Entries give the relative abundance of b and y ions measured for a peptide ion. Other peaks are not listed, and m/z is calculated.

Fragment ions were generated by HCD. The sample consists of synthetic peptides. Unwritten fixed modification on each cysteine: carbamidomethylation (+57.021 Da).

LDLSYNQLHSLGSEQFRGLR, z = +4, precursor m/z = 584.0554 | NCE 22
175.12	1	y1
229.12	38	b2
342.20	9	b3
388.73	1	y6^2
429.23	4	b4
462.91	1	y12^3
496.77	1	y8^2
500.61	1	y13^3
525.28	2	y9^2
543.29	1	y14^3
581.31	15	y15^3
625.34	3	y11^2
635.66	43	y16^3
664.67	79	y17^3
693.87	3	y12^2
702.37	100	y18^3
740.71	40	y19^3
750.41	2	y13^2
871.46	1	y15^2

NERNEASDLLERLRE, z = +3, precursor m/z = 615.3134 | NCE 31
148.06	3	y1
244.09	2	b2
287.18	12	y4^2
304.16	1	y2
322.14	2	b5^2
351.70	1	y5^2
357.66	2	b6^2
400.19	2	b3
408.24	1	y6^2
417.25	2	y3
458.69	7	b8^2
464.78	100	y7^2
514.24	2	b4
515.23	3	b9^2
522.30	2	y8^2
565.81	3	y9^2
601.33	20	y10^2
643.28	6	b5
665.85	3	y11^2
714.35	5	b12^2
722.87	11	y12^2
770.89	2	b13^2
801.35	1	b7
916.38	31	b8
1029.46	4	b9

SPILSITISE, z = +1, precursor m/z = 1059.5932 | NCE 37
185.09	48	b2
235.09	12	y2
298.18	100	b3
411.26	60	b4
498.29	30	b5

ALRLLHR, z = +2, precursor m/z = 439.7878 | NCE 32
175.12	100	y1
185.13	11	b2
312.18	12	y2
341.23	13	b3
347.73	6	y5^2
352.73	9	b6^2
404.27	2	y6^2
425.26	13	y3
454.31	6	b4
538.35	30	y4
567.40	22	b5
704.46	47	b6

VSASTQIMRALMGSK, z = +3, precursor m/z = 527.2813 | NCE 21
147.11	1	y1
187.11	21	b2
258.14	1	b3
345.18	1	b4
447.24	1	y8^2
503.78	1	y9^2
535.29	1	y5
567.81	2	y10^2
618.33	8	y11^2
661.85	29	y12^2
697.37	99	y13^2
740.88	100	y14^2

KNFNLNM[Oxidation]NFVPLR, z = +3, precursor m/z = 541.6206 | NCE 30
175.12	18	y1
193.13	13	y3^2
242.67	2	y4^2
243.15	2	b2
288.20	6	y2
366.20	3	b6^2
385.26	100	y3
390.21	4	b3
439.71	11	b7^2
446.74	3	y7^2
484.32	58	y4
496.73	4	b8^2
504.26	8	b4
570.27	9	b9^2
617.34	12	b5
631.39	18	y5
731.38	9	b6
745.44	15	y6
747.88	1	y12^2
892.47	2	y7
992.46	6	b8
1139.53	1	b9

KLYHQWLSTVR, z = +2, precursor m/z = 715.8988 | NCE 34
175.12	51	y1
242.19	10	b2
274.19	7	y2
375.24	7	y3
405.25	12	b3
445.25	4	y7^2
462.27	32	y4
513.78	53	y8^2
542.31	19	b4
575.35	26	y5
595.31	26	y9^2
651.85	12	y10^2
670.37	10	b5
761.43	85	y6
856.45	4	b6
889.49	100	y7
1026.55	51	y8
1189.61	29	y9
1302.70	8	y10